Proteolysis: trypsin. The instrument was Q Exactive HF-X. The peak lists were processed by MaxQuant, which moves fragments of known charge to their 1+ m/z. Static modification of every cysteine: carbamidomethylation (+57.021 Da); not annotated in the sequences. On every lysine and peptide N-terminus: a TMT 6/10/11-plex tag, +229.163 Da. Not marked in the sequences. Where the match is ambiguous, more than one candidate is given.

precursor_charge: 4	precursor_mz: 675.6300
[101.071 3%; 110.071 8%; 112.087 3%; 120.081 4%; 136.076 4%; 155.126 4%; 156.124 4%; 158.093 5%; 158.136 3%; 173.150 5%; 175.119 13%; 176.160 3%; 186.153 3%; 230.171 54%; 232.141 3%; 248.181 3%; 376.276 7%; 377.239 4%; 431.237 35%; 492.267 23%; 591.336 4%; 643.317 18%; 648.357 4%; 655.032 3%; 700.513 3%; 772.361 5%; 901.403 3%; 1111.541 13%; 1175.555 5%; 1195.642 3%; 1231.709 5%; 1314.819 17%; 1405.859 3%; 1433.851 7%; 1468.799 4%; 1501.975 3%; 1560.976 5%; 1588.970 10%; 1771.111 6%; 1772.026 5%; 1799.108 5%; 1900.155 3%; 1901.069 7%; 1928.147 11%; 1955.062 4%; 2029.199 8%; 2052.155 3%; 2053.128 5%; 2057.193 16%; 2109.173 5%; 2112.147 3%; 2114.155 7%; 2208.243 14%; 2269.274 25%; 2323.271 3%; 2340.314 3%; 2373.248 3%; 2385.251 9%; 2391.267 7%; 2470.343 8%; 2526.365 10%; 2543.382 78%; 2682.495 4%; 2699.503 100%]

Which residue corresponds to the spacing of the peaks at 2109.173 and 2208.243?
The spacing comes out at 99.070. That corresponds to valine (V), residue mass 99.068.

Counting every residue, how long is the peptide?
Length: 18 residues.

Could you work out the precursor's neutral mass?
The m/z less the proton mass (1.00728), all multiplied by 4, is 2698.491 Da.

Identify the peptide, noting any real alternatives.
1. FDVGPKEKPLEEPDAQGR - 99%

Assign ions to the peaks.
175.119 → y1+
232.141 → y2+
431.237 → y4+
643.317 → y6+
772.361 → y7+
901.403 → y8+
1111.541 → y10+
1468.799 → y11+
2052.155 → y14+
2109.173 → y15+
2208.243 → y16+
2323.271 → y17+
377.239 → b1+
492.267 → b2+
591.336 → b3+
648.357 → b4+
1231.709 → b7+
1588.970 → b8+
1799.108 → b10+
1928.147 → b11+
2057.193 → b12+
2269.274 → b14+
2340.314 → b15+
158.093 → y1-NH3+
1560.976 → a8+
1771.111 → a10+
1900.155 → a11+
2029.199 → a12+
2699.503 → precursor+
101.071 → imm Q
112.087 → imm R-NH3
120.081 → imm F
230.171 → whole tag